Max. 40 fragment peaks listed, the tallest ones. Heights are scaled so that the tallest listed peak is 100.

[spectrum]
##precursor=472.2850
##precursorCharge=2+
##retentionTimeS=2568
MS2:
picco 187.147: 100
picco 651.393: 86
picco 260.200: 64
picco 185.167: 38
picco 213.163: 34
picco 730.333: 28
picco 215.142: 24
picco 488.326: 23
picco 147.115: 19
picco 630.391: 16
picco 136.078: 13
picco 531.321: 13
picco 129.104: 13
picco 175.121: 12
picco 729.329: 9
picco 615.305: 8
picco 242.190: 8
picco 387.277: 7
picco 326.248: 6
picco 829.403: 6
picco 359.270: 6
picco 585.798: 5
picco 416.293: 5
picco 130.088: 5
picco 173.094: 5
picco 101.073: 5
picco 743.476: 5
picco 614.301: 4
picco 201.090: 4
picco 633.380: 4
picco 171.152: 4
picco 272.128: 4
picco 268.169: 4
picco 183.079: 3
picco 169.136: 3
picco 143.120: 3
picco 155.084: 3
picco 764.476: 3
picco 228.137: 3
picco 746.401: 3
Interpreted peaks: 260.20 -> y2, 147.12 -> y1, 630.39 -> y6, 531.32 -> y5, 129.10 -> y1-18, 242.19 -> y2-18, 359.27 -> y3, 416.29 -> y4, 130.09 -> y1-17, 173.09 -> a2, 743.48 -> y7, 201.09 -> b2, 272.13 -> internal VDG, 183.08 -> b2-18
Candidate: EAIVDGVIK (0.99)
Modifications: none | Formula: C42H74N10O14 | Monoisotopic mass: 942.5386 Da | Intensity explained: 28% | Bonds covered: 7 of 8 | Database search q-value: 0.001 | Precursor neutral mass: 942.555 Da

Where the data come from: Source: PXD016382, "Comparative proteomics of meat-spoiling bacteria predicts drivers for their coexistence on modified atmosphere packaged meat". Sample details: material: bacterial cells; medium: meat simulation medium; time: exponential growth phase. Protease used: trypsin. Fragmentation was carried out by HCD, with Q Exactive HF-X as the instrument.